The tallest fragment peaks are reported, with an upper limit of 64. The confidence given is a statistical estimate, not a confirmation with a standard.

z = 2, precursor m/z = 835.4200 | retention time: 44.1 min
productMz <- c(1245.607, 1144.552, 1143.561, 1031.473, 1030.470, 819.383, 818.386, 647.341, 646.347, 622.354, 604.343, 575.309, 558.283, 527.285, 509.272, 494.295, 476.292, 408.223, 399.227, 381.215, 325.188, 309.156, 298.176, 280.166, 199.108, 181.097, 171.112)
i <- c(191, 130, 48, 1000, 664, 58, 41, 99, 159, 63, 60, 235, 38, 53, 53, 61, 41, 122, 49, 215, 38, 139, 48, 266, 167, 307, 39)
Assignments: y10 1030.470, internal PTV-H2O 280.166, y5 575.309, y6 646.347, b4-H2O 309.156, b5-H2O 408.223, b7-H2O 622.354, b6-H2O 509.272, b6 527.285, internal PTVT 399.227, internal PTV 298.176, y11 1143.561, y8 818.386, y5-NH3 558.283
Top hit: GAPTVTIPDGDAPTETK - fairly high, 90%
Modified residues: none
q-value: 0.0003

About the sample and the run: Organism: Microbacterium sp. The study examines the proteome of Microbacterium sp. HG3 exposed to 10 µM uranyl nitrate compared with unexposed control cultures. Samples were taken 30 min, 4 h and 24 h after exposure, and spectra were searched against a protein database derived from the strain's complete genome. Proteins were separated by SDS-PAGE, gel bands were excised and digested with trypsin, and peptides were analysed by nanoLC-MS/MS with a 180-min gradient on a Q Exactive HF. The digestion used trypsin. Data were collected on Q Exactive HF.